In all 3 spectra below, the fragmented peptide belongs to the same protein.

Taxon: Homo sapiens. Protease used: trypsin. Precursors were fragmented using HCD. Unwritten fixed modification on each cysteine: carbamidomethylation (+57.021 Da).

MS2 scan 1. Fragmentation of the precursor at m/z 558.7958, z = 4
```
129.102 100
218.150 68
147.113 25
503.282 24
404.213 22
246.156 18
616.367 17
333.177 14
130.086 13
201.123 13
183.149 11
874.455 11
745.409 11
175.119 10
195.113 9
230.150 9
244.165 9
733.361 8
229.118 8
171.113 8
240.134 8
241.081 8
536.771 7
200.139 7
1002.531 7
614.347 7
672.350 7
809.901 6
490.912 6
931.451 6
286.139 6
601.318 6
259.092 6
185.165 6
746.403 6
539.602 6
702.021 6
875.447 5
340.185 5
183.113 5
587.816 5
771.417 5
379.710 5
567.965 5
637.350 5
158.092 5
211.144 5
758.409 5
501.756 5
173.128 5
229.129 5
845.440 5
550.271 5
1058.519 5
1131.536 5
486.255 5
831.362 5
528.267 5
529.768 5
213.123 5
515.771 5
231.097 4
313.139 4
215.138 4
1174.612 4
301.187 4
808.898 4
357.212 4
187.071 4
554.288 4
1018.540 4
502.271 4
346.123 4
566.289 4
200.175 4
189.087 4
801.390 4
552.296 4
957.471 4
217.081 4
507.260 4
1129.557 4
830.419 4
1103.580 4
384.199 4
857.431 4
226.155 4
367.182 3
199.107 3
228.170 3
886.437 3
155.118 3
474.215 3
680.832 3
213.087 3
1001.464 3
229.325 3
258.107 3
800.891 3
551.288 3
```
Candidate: KVEEKSEEVATKEELVADAK (very strong, 99%)
What each peak is: 147.113 y1, 218.150 y2, 333.177 y3, 404.213 y4, 503.282 y5, 616.367 y6, 745.409 y7, 874.455 y8, 1002.531 y9, 1103.580 y10, 552.296 y10(2+), 1174.612 y11, 587.816 y11(2+), 637.350 y12(2+), 809.901 y15(2+), 702.021 y19(3+), 228.170 b2, 357.212 b3, 486.255 b4, 614.347 b5, 830.419 b7, 1058.519 b9, 529.768 b9(2+), 1129.557 b10, 808.898 b14(2+), 539.602 b14(3+), 672.350 b18(3+), 129.102 y1-H2O, 130.086 y1-NH3, 200.139 y2-H2O, 201.123 y2-NH3, 857.431 y8-NH3, 800.891 y15-H2O(2+), 801.390 y15-NH3(2+), 211.144 b2-NH3, 340.185 b3-NH3, 200.175 a2, 554.288 prec-H2O(4+), 171.113 VA internal, 187.071 AD internal, 189.087 SE-CO internal, 217.081 SE internal, 229.118 VE internal, 230.150 TK internal, 231.097 EE-CO internal, 241.081 EE-H2O internal, 258.107 ADA internal, 259.092 EE internal, 286.139 VAD internal, 301.187 ATK internal, 346.123 SEE internal, 474.215 EEKS internal

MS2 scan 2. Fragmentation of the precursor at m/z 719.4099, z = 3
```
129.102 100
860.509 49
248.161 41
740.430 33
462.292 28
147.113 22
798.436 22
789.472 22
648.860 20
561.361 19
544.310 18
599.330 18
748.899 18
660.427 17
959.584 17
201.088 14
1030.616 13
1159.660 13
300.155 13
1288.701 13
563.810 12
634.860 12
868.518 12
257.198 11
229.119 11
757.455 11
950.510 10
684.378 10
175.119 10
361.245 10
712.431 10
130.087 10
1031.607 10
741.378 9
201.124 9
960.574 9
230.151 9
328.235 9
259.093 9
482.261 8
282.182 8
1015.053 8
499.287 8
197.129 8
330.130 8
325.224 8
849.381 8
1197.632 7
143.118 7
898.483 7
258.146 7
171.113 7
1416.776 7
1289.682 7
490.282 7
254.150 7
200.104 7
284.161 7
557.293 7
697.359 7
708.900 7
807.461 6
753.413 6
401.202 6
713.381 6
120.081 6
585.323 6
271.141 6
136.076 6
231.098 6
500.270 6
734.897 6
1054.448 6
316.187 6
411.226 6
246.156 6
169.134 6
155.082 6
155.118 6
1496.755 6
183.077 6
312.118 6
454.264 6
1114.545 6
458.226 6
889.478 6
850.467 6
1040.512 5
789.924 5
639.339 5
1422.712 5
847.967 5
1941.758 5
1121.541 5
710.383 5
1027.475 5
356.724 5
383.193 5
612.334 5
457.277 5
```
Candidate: KKAESPVKEEAVAEVVTITK (very strong, 99%)
What each peak is: 147.113 y1, 248.161 y2, 361.245 y3, 462.292 y4, 561.361 y5, 660.427 y6, 789.472 y7, 860.509 y8, 959.584 y9, 1030.616 y10, 1159.660 y11, 1288.701 y12, 1416.776 y13, 708.900 y13(2+), 850.467 y16(2+), 950.510 y18(2+), 257.198 b2, 129.102 b2(2+), 328.235 b3, 457.277 b4, 544.310 b5, 740.430 b7, 868.518 b8, 499.287 b9(2+), 563.810 b10(2+), 1197.632 b11, 599.330 b11(2+), 648.860 b12(2+), 684.378 b13(2+), 748.899 b14(2+), 798.436 b15(2+), 847.967 b16(2+), 898.483 b17(2+), 130.087 y1-NH3, 230.151 y2-H2O, 490.282 b9-H2O(2+), 789.924 b15-NH3(2+), 889.478 b17-H2O(2+), 712.431 a7, 143.118 AV-CO internal, 169.134 PV-CO internal, 171.113 AV internal, 183.077 AE-H2O internal, 197.129 PV internal, 201.088 AE internal, 201.124 VT internal, 229.119 EV internal, 231.098 EE-CO internal, 258.146 KE internal, 259.093 EE internal, 284.161 SPV internal, 300.155 EAV internal, 312.118 EEA-H2O internal, 316.187 TIT internal, 325.224 PVK internal, 330.130 EEA internal, 454.264 PVKE internal, 458.226 KEEA internal

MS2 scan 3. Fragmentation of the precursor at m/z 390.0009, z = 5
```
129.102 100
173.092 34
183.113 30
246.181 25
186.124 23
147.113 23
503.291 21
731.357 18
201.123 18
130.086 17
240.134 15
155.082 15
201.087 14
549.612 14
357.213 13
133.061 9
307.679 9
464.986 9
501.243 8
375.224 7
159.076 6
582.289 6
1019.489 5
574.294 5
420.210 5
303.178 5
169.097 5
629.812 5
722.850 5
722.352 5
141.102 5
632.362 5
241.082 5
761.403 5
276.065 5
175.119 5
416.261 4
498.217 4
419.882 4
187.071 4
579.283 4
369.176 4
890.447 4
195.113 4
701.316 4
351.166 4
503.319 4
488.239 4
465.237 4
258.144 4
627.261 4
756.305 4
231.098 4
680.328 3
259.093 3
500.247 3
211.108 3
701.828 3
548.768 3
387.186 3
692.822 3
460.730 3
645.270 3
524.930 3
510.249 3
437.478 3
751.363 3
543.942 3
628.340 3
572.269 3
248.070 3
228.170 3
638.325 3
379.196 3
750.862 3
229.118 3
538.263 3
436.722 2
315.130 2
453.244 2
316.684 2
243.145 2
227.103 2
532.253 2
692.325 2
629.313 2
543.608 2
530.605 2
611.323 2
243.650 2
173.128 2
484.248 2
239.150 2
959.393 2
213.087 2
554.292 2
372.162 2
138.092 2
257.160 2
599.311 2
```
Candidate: AEVGKGEQKEEEEKEVK (very strong, 99%)
What each peak is: 147.113 y1, 246.181 y2, 375.224 y3, 503.319 y4, 632.362 y5, 316.684 y5(2+), 761.403 y6, 890.447 y7, 1019.489 y8, 510.249 y8(2+), 574.294 y9(2+), 638.325 y10(2+), 731.357 y12(2+), 530.605 y13(3+), 549.612 y14(3+), 201.087 b2, 129.102 y1-H2O, 130.086 y1-NH3, 228.170 y2-H2O, 357.213 y3-H2O, 243.650 y4-NH3(2+), 307.679 y5-H2O(2+), 436.722 y7-H2O(2+), 501.243 y8-H2O(2+), 629.313 y10-H2O(2+), 629.812 y10-NH3(2+), 722.352 y12-H2O(2+), 722.850 y12-NH3(2+), 173.092 a2, 243.145 GKG internal, 315.130 GEQ internal, 369.176 KEE-H2O internal, 387.186 KEE internal

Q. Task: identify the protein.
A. Neurofilament medium polypeptide (NEFM, P07197).

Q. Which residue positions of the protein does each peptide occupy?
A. KVEEKSEEVATKEELVADAK (587-606), AEVGKGEQKEEEEKEVK (694-710), KKAESPVKEEAVAEVVTITK (732-751).

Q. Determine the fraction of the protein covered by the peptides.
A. Sequence coverage: 57/916 residues, 6%.